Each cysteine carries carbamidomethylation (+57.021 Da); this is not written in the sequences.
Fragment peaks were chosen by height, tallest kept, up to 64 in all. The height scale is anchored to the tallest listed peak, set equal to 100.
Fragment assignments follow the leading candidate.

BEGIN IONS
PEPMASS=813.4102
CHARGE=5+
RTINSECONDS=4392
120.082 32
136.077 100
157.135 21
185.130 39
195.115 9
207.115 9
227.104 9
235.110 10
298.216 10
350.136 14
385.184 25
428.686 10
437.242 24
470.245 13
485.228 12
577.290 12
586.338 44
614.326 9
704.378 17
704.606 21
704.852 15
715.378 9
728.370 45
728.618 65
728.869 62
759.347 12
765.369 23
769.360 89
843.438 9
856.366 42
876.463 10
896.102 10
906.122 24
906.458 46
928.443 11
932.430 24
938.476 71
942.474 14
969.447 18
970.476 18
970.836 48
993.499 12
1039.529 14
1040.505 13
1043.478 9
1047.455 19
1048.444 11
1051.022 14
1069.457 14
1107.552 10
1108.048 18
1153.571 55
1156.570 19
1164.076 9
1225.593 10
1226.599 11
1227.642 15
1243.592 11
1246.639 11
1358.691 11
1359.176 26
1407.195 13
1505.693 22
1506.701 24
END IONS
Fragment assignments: 586.338 (y5); 715.378 (y6 +E); 843.438 (y7 +Q); 1051.022 (y17²⁺); 1107.552 (y18²⁺ +L); 1358.691 (y22²⁺); 906.122 (y22³⁺); 1407.195 (y23²⁺ +P); 938.476 (y23³⁺); 185.130 (b2 +LA); 298.216 (b3 +L); 876.463 (b9); 1039.529 (b10 +Y); 1153.571 (b11 +N); 577.290 (b11²⁺); 157.135 (a2); 136.077 (Imm-Y); 906.458 (y22³⁺ iso1); 1108.048 (y18²⁺ iso1)
Rank 1: LALPGHAESYNPPPEYLLSEEERLAWEQQEPGERK
Estimated probability: 0.90
Mods: none | Formula: C181H272N48O59 | Error: +9.5 ppm | Protein: Ribosome biogenesis protein BOP1 (BOP1, Q14137) | Protein positions: 305-339 | Species: Homo sapiens | Measured neutral mass: 4062.015 Da

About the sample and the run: Sample species: Homo sapiens. Recorded for this sample: extract: whole proteome; method: triplex SILAC (light/medium/heavy), basic reversed-phase fractionation, Q Exactive; silac mix: light lenalidomide 1 uM, medium lenalidomide 10 uM, heavy DMSO; fraction: 02. The digest was prepared with trypsin. Peptide fragmentation: HCD.